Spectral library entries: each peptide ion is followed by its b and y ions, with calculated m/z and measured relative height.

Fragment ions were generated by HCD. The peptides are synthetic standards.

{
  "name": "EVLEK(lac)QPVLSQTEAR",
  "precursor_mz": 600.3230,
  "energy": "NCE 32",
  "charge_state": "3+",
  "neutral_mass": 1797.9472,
  "mz": [175.119, 229.118, 246.156, 302.656, 342.202, 346.172, 375.199, 400.213, 448.740, 452.248, 471.245, 476.246, 564.804, 604.305, 671.361, 691.337, 799.420, 804.421, 896.472, 903.489, 995.541],
  "y": [42, 27, 41, 3, 11, 31, 7, 10, 9, 1, 15, 27, 2, 18, 9, 100, 18, 98, 1, 2, 3],
  "assignment": ["y_1", "b_2", "y_2", "y_5(2+)", "b_3", "y_6(2+)", "y_3", "b_6(2+)", "b_7(2+)", "y_8(2+)", "b_4", "y_4", "y_10(2+)", "y_5", "b_5", "y_6", "b_6", "y_7", "b_7", "y_8", "b_8"]
}

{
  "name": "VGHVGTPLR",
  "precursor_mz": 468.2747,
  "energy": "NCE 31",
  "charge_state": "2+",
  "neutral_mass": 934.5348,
  "mz": [157.097, 175.119, 272.166, 276.150, 288.203, 294.156, 321.700, 324.677, 381.219, 385.256, 390.230, 393.224, 543.325, 551.294, 642.393, 648.346, 761.430, 779.452],
  "y": [2, 15, 1, 1, 1, 16, 1, 1, 1, 16, 100, 1, 1, 3, 76, 1, 1, 6],
  "assignment": ["b_2", "y_1", "y_5(2+)", "b_6(2+)", "y_2", "b_3", "y_6(2+)", "b_7(2+)", "b_8(2+)", "y_3", "y_7(2+)", "b_4", "y_5", "b_6", "y_6", "b_7", "b_8", "y_7"]
}

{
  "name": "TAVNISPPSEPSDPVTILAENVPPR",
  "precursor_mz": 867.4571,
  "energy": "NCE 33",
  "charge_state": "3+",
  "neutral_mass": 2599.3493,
  "mz": [173.092, 175.119, 272.172, 369.224, 386.203, 604.854, 653.380, 683.372, 711.378, 754.409, 802.936, 910.973, 959.499, 1008.026, 1208.700, 1507.812],
  "y": [4, 100, 11, 7, 4, 5, 16, 7, 6, 10, 8, 7, 30, 9, 9, 8],
  "assignment": ["b_2", "y_1", "y_2", "y_3", "b_4", "y_11(2+)", "y_12(2+)", "b_7", "y_6", "y_14(2+)", "y_15(2+)", "y_17(2+)", "y_18(2+)", "y_19(2+)", "y_11", "y_14"]
}

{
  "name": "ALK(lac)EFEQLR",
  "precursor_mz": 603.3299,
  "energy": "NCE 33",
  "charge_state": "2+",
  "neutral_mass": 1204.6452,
  "mz": [175.119, 185.128, 288.203, 385.245, 416.262, 511.269, 514.287, 545.304, 567.811, 692.373, 790.398, 821.415, 918.457, 1021.531],
  "y": [29, 10, 5, 22, 12, 15, 3, 19, 2, 66, 2, 100, 2, 73],
  "assignment": ["y_1", "b_2", "y_2", "b_3", "y_3", "y_7(2+)", "b_4", "y_4", "y_8(2+)", "y_5", "b_6", "y_6", "b_7", "y_7"]
}

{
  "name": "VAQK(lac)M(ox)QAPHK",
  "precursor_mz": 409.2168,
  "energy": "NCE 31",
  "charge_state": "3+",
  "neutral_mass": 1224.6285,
  "mz": [147.113, 171.113, 284.172, 381.224, 423.213, 452.262, 464.239, 499.287, 528.269, 563.787, 580.320, 646.323, 727.356, 845.419, 927.472],
  "y": [23, 96, 20, 100, 19, 61, 59, 18, 32, 80, 17, 18, 30, 16, 42],
  "assignment": ["y_1", "b_2", "y_2", "y_3", "b_7(2+)", "y_4", "y_7(2+)", "b_4", "y_8(2+)", "y_9(2+)", "y_5", "b_5", "y_6", "b_7", "y_7"]
}

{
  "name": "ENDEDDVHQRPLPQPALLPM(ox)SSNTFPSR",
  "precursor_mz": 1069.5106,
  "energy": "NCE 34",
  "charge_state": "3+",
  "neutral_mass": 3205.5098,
  "mz": [175.119, 244.093, 359.120, 359.204, 506.272, 570.261, 603.189, 607.320, 619.755, 626.803, 718.216, 721.363, 724.824, 767.390, 773.350, 808.395, 817.285, 837.379, 885.906, 895.427, 921.424, 954.344, 977.966, 1034.508, 1042.462, 1063.065, 1082.402, 1127.094, 1139.515, 1195.624, 1238.503, 1245.158, 1252.599, 1302.671, 1365.683, 1424.706, 1436.720, 1448.640, 1482.219, 1533.773, 1673.751],
  "y": [24, 6, 10, 30, 12, 34, 4, 10, 4, 4, 12, 7, 16, 3, 10, 13, 7, 39, 5, 41, 35, 20, 20, 15, 9, 5, 9, 6, 100, 9, 12, 5, 21, 23, 6, 4, 5, 21, 8, 20, 12],
  "assignment": ["y_1", "b_2", "b_3", "y_3", "y_4", "y_10(2+)", "b_5", "y_5", "b_10(2+)", "y_11(2+)", "b_6", "y_6", "b_12(2+)", "y_14(2+)", "b_13(2+)", "y_7", "b_7", "b_14(2+)", "b_15(2+)", "y_8", "b_16(2+)", "b_8", "b_17(2+)", "b_18(2+)", "y_9", "y_19(2+)", "b_9", "y_20(2+)", "y_10", "y_21(2+)", "b_10", "y_22(2+)", "y_11", "y_23(2+)", "y_12", "y_25(2+)", "y_13", "b_12", "y_26(2+)", "y_14", "b_14"]
}

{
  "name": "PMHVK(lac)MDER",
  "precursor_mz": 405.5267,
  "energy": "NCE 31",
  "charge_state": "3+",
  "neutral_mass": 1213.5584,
  "mz": [175.119, 183.583, 210.098, 229.101, 233.118, 275.618, 304.162, 333.176, 366.159, 375.676, 398.696, 419.188, 425.210, 456.209, 465.228, 493.740, 520.731, 550.229, 559.260, 665.344, 750.345, 796.384, 849.413, 911.411, 986.472],
  "y": [31, 5, 1, 3, 1, 2, 100, 26, 48, 6, 1, 37, 4, 8, 17, 18, 1, 52, 19, 12, 39, 1, 24, 1, 2],
  "assignment": ["y_1", "b_3(2+)", "y_3(2+)", "b_2", "b_4(2+)", "y_4(2+)", "y_2", "b_5(2+)", "b_3", "y_5(2+)", "b_6(2+)", "y_3", "y_6(2+)", "b_7(2+)", "b_4", "y_7(2+)", "b_8(2+)", "y_4", "y_8(2+)", "b_5", "y_5", "b_6", "y_6", "b_7", "y_7"]
}

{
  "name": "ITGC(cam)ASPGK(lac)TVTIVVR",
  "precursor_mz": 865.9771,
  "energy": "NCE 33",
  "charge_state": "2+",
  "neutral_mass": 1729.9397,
  "mz": [175.119, 215.139, 272.160, 274.187, 373.256, 486.340, 571.351, 587.388, 614.867, 686.456, 778.921, 787.504, 987.620, 1044.641, 1141.694, 1228.726, 1299.763, 1516.815],
  "y": [11, 9, 2, 5, 8, 4, 17, 9, 3, 6, 1, 16, 4, 12, 100, 36, 18, 2],
  "assignment": ["y_1", "b_2", "b_3", "y_2", "y_3", "y_4", "y_10(2+)", "y_5", "y_11(2+)", "y_6", "b_15(2+)", "y_7", "y_8", "y_9", "y_10", "y_11", "y_12", "y_14"]
}

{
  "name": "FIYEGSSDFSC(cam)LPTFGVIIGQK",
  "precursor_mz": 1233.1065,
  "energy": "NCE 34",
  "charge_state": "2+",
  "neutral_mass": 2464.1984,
  "mz": [147.113, 261.160, 275.171, 332.193, 424.223, 445.277, 553.266, 558.361, 657.429, 697.319, 714.451, 861.519, 962.567, 1021.499, 1059.620, 1172.704, 1566.835],
  "y": [16, 54, 6, 70, 15, 64, 9, 49, 11, 5, 28, 16, 7, 10, 100, 12, 5],
  "assignment": ["y_1", "b_2", "y_2", "y_3", "b_3", "y_4", "b_4", "y_5", "y_6", "b_6", "y_7", "y_8", "y_9", "y_19(2+)", "y_10", "y_11", "y_14"]
}

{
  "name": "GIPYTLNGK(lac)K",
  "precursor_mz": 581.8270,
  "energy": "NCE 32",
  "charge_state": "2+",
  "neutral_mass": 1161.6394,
  "mz": [147.113, 171.113, 268.166, 347.229, 404.250, 496.774, 518.293, 553.316, 631.377, 732.425, 895.488, 992.541],
  "y": [100, 14, 12, 16, 24, 96, 12, 15, 11, 99, 57, 33],
  "assignment": ["y_1", "b_2", "b_3", "y_2", "y_3", "y_8(2+)", "y_4", "y_9(2+)", "y_5", "y_6", "y_7", "y_8"]
}

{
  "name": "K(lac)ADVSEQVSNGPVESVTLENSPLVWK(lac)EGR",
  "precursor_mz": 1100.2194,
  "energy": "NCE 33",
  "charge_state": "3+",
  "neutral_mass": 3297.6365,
  "mz": [175.119, 232.140, 272.160, 361.183, 387.187, 561.299, 747.378, 830.389, 846.447, 929.457, 1056.584, 1143.616, 1257.659, 1386.701, 1499.785, 1600.833],
  "y": [50, 24, 19, 28, 44, 32, 100, 22, 37, 25, 81, 40, 59, 44, 61, 38],
  "assignment": ["y_1", "y_2", "b_2", "y_3", "b_3", "y_4", "y_5", "b_7", "y_6", "b_8", "y_8", "y_9", "y_10", "y_11", "y_12", "y_13"]
}

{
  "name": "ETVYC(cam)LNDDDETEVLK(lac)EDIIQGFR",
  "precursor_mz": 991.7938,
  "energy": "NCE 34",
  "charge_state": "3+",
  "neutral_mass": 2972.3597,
  "mz": [175.119, 231.098, 322.187, 330.166, 379.209, 489.256, 493.229, 507.267, 589.314, 620.352, 645.856, 733.436, 848.462, 977.505, 1177.621, 1290.705, 1389.774, 1518.816, 1619.864],
  "y": [34, 16, 9, 32, 55, 4, 5, 48, 2, 49, 2, 42, 65, 100, 78, 49, 13, 5, 2],
  "assignment": ["y_1", "b_2", "y_2", "b_3", "y_3", "y_8(2+)", "b_4", "y_4", "y_9(2+)", "y_5", "y_10(2+)", "y_6", "y_7", "y_8", "y_9", "y_10", "y_11", "y_12", "y_13"]
}

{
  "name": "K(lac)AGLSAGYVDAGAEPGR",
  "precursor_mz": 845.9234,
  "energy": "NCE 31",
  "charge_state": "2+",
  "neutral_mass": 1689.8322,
  "mz": [175.119, 232.140, 272.160, 329.182, 436.217, 442.266, 458.236, 529.273, 529.298, 586.294, 600.335, 657.331, 772.358, 820.420, 871.427, 1034.490, 1091.512, 1162.549, 1249.581, 1362.654, 1362.665, 1419.686, 1490.723],
  "y": [13, 1, 46, 100, 2, 14, 9, 3, 5, 14, 3, 32, 23, 3, 19, 8, 24, 20, 44, 4, 4, 12, 5],
  "assignment": ["y_1", "y_2", "b_2", "b_3", "y_9(2+)", "b_4", "y_4", "y_5", "b_5", "y_6", "b_6", "y_7", "y_8", "b_8", "y_9", "y_10", "y_11", "y_12", "y_13", "b_14", "y_14", "y_15", "y_16"]
}